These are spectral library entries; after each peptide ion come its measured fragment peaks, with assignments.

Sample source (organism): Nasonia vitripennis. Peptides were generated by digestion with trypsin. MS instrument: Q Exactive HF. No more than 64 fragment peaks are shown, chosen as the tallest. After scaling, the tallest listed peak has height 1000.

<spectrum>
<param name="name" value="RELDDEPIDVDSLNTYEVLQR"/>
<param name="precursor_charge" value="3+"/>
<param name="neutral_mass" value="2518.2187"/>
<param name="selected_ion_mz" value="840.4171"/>
<mz>175.119 183.149 187.107 204.134 211.118 215.102 216.098 284.122 303.176 311.172 326.170 416.262 428.194 430.232 440.214 514.263 515.331 531.278 540.265 542.251 555.784 629.285 644.372 732.349 758.329 807.434 816.907 817.415 830.409 830.905 834.415 845.433 858.456 880.438 908.482 940.475 968.467 993.997 1004.508 1005.499 1022.523 1041.543 1046.559 1052.531 1083.492 1110.563 1118.575 1135.609 1155.602 1156.578 1182.564 1205.612 1222.639 1297.591 1302.652 1319.655 1320.655 1337.667 1366.612 1384.621 1497.711 1522.750 1523.746 1551.774</mz>
<intensity>134 68 111 167 63 117 67 75 167 69 381 236 116 189 61 105 188 161 115 109 62 196 306 108 1000 434 65 83 80 110 60 327 80 98 353 71 381 108 165 298 724 62 109 141 683 302 83 117 127 99 165 81 160 162 71 60 105 233 197 146 84 86 114 86</intensity>
<ion>"y1" "" "int. DV-CO" "" "" "int. DV" "int. NT" "" "y2" "" "int. PID" "y3" "b7++" "" "" "b4" "y4" "" "int. PIDVD" "b9++" "" "b5" "y5" "" "b6" "y6" "" "" "" "" "prec-H2O+++" "" "" "" "y7" "a8" "b8" "" "y8-H2O" "y8-NH3" "y8" "" "" "" "b9" "" "y9-NH3" "y9" "" "" "b10" "y10-NH3" "y10" "b11" "" "y11-H2O" "" "y11" "b12-H2O" "b12" "b13" "" "" "y13"</ion>
</spectrum>
Confidence: high